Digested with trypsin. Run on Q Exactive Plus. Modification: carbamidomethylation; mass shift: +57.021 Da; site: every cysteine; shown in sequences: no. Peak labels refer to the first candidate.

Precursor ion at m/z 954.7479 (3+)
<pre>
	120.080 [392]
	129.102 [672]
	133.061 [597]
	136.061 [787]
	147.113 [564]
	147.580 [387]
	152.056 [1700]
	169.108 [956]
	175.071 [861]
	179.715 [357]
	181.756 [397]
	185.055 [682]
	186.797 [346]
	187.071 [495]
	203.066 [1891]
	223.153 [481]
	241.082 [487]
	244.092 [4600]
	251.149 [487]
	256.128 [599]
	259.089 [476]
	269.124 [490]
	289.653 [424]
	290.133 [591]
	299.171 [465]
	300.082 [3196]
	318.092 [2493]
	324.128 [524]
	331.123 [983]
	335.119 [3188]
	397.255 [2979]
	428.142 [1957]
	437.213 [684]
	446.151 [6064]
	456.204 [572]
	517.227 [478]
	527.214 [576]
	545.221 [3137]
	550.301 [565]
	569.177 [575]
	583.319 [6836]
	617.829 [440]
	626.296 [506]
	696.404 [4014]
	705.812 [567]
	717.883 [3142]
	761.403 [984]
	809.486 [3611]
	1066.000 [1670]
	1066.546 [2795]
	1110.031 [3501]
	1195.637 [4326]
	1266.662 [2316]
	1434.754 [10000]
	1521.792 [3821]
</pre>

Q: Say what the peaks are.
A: {"129.102": "y1-H2O", "147.113": "y1", "175.071": "a2", "185.055": "b2-H2O", "187.071": "GE internal", "203.066": "b2", "223.153": "HI-CO internal", "244.092": "DQ internal", "251.149": "HI internal", "256.128": "SPA internal", "299.171": "QVA internal", "300.082": "b3-H2O", "318.092": "b3", "324.128": "GEH internal", "331.123": "SDQ internal", "397.255": "y3", "428.142": "b4-H2O", "437.213": "LGEH internal", "446.151": "b4", "517.227": "a5", "527.214": "b5-H2O", "545.221": "b5", "583.319": "y5", "696.404": "y6", "717.883": "y13²⁺", "761.403": "y14²⁺", "809.486": "y7", "1195.637": "y10", "1266.662": "y11", "1434.754": "y13", "1521.792": "y14"}

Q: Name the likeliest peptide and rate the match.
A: DSDQVAQS[Phospho]DGEESPAAEEQLLGEHIK
Chance of being right: 0.90
Runners-up: DSDQVAQSDGEES[Phospho]PAAEEQLLGEHIK (confidence 0.10)

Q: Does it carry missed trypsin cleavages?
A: Count: 0.

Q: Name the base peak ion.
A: m/z: 1434.754 | Ion: y13 | Description: the last 13 residues (PAAEEQLLGEHIK), charge 1+

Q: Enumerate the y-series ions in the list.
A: y1, y3, y5, y6, y7, y10, y11, y13 and y14.

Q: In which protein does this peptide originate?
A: Protein transport protein Sec31A (SEC31A, O94979), residues 520 to 545.